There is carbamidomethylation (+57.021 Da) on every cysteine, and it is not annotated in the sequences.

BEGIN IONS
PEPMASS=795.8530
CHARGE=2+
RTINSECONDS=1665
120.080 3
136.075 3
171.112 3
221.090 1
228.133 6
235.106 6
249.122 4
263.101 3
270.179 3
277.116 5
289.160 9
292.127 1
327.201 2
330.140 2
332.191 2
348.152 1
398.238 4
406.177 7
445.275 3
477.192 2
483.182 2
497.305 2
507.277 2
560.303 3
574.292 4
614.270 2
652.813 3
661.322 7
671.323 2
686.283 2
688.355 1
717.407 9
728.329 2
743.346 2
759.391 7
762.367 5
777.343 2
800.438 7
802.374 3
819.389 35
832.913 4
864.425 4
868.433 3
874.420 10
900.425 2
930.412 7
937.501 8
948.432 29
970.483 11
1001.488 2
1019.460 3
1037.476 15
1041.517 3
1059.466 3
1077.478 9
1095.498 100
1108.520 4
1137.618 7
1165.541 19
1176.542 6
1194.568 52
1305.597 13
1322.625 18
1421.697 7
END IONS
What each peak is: 332.19 y3; 445.28 y4; 560.30 y5; 688.36 y6; 759.39 y7; 874.42 y8; 1037.48 y9; 1108.52 y10; 1165.54 y11; 263.10 b2; 483.18 b4; 671.32 y6-NH3; 1019.46 y9-H2O; 235.11 a2; 120.08 imm(F); 136.08 imm(Y)
Proposed peptide: DFYGAYDAQDLANK
Match probability: 99%
Chemical formula: C71H99N17O25
Monoisotopic mass: 1589.6998 Da
Backbone bonds with an ion: 10 of 13
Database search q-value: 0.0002
Protein: sulfate adenylyltransferase (PPAR00522_LOCUS951, A0A7S0UMV0)
Observed mass: 1589.691 Da

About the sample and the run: Taxonomy: Polytomella sp. SAG 198.80. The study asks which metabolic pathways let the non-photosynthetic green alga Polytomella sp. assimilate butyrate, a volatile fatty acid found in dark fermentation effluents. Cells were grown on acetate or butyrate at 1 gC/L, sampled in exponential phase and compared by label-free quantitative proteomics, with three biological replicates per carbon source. Sample conditions: strain: SAG 198.80; material: cells; medium: HAP medium with acetate (1 gC/L); time: exponential growth phase. The digesting enzyme was trypsin. Acquired on Q Exactive HF.